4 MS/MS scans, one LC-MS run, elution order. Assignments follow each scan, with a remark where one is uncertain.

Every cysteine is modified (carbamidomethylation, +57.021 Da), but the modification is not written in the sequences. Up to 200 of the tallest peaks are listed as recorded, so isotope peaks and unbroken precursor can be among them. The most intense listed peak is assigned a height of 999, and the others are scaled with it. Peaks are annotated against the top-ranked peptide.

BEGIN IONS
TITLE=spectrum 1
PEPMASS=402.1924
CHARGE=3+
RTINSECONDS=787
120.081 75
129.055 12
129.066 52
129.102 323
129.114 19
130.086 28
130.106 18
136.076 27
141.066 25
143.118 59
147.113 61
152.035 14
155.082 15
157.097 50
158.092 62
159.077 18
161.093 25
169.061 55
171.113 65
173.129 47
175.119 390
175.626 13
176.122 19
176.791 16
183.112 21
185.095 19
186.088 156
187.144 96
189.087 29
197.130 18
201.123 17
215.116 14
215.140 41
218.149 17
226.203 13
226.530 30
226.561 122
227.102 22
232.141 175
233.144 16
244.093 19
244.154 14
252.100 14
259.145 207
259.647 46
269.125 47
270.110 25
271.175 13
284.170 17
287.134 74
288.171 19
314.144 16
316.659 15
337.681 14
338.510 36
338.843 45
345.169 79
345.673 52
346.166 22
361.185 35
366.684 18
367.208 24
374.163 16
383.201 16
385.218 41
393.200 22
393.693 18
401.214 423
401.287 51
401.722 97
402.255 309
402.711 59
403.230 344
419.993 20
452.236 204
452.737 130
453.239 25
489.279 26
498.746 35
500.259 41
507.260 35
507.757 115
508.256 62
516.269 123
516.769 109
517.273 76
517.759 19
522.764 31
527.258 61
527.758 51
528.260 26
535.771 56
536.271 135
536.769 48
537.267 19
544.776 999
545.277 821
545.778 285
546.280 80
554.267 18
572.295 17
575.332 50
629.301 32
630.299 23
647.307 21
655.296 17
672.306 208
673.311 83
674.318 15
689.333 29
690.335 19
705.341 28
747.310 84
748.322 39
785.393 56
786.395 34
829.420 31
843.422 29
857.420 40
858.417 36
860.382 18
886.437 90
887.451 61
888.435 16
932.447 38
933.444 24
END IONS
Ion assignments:
147.113 → y_1 +K
284.170 → y_2 +H
385.218 → y_3 +T
747.310 → y_6 +SCD
374.163 → y_6²⁺
860.382 → y_7 +I
157.097 → b_2 +GV
130.086 → y_1-NH3
367.208 → y_3-H2O
129.102 → a_2
130.106 → a_2+i
ID: GVTSISCDTHK (probable)
Modifications: only the fixed ones | Chemical formula: C48H81N15O19S | Share of listed intensity explained: 7% | Precursor neutral mass: 1203.555 Da

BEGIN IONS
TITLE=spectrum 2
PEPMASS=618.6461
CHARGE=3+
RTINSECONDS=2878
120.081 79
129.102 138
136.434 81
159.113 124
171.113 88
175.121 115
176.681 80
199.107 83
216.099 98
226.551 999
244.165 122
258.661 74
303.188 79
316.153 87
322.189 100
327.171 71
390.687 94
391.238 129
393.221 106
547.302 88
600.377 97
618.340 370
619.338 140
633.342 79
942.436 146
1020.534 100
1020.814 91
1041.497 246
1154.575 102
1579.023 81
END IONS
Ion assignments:
175.121 → y_1 +R
942.436 → y_8
1041.497 → y_9 +V
1154.575 → y_10 +I
199.107 → b_2 +TP
171.113 → a_2
316.153 → int. VDT
ID: TPSVDTVIVDGHEVTER (probable)
Modifications: none | Chemical formula: C78H128N22O30 | Share of listed intensity explained: 20% | Precursor neutral mass: 1852.916 Da

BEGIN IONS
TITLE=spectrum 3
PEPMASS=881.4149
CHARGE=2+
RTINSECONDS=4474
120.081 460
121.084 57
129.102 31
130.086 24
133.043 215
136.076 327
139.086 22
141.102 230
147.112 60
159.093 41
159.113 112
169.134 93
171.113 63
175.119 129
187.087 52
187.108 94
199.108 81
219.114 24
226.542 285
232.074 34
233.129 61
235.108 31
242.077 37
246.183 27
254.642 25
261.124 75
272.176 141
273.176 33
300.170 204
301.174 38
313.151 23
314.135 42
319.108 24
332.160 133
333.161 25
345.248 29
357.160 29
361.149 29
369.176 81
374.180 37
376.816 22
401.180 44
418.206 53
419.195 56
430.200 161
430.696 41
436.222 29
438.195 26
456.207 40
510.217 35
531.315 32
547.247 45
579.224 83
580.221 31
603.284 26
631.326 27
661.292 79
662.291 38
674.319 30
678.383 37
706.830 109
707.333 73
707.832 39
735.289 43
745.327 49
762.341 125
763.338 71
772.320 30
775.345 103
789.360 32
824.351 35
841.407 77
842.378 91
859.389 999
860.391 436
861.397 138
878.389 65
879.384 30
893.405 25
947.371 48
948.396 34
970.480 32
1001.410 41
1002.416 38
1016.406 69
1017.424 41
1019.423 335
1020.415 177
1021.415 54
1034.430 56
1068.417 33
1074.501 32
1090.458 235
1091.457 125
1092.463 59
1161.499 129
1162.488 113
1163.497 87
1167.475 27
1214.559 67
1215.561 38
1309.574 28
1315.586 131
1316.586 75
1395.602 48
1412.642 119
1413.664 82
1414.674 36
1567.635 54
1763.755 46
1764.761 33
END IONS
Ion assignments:
147.112 → y_1 +K
246.183 → y_2 +V
345.248 → y_3 +V
531.315 → y_5 +AD
678.383 → y_6 +F
970.480 → y_8 +EY
1214.559 → y_10 +DE
1315.586 → y_11 +T
1412.642 → y_12 +P
706.830 → y_12²⁺
187.108 → b_2 +SV
129.102 → y_1-H2O
130.086 → y_1-NH3
1395.602 → y_12-NH3
332.160 → b_3-H2O
159.113 → a_2
314.135 → int. PTD
120.081 → imm F
136.076 → imm Y
121.084 → imm F+i
333.161 → b_3-H2O+i
707.333 → y_12²⁺+i
707.832 → y_12²⁺+2i
1215.561 → y_10+i
1316.586 → y_11+i
ID: SVYPTDEEYFADVVK (secure)
Modifications: none | Chemical formula: C81H116N16O28 | Share of listed intensity explained: 23% | Precursor neutral mass: 1760.815 Da
Likely interfering peptide: IWPYASCPVGDSFAACPTNENER/3 at m/z 881.05, with y_1 175.119, b_2 300.170, y_3 418.206, y_4 547.247, b_5 631.326, y_5 661.292, y_6 762.341, y_7 859.389, b_7 878.389, y_8 1019.423, b_9 1074.501, y_9 1090.458, y_10 1161.499, y_14 1567.635, y_16 1763.755

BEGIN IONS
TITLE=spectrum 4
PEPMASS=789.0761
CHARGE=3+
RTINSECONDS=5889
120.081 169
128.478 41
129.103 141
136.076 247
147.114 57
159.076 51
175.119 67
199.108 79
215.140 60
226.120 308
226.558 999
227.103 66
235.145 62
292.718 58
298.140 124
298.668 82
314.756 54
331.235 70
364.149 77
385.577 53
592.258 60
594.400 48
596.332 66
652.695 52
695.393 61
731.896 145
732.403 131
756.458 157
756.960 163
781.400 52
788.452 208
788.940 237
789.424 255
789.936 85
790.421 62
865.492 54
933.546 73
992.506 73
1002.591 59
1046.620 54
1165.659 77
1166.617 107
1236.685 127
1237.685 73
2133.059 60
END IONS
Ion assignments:
175.119 → y_1 +R
596.332 → y_5
298.668 → y_5²⁺
695.393 → y_6 +V
865.492 → y_8 +GI
992.506 → y_18²⁺
129.103 → a_2
120.081 → imm F
ID: GVPQIDITFDIDADGIVHVNAR (uncertain)
Precursor neutral mass: 2364.206 Da

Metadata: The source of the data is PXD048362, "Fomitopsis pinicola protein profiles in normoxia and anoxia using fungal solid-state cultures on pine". In terms of species, the sample is from Fomitopsis pinicola. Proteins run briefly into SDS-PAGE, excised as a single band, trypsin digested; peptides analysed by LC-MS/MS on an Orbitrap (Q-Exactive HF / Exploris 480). The digesting enzyme was trypsin. For these measurements the instrument was Orbitrap Exploris 480.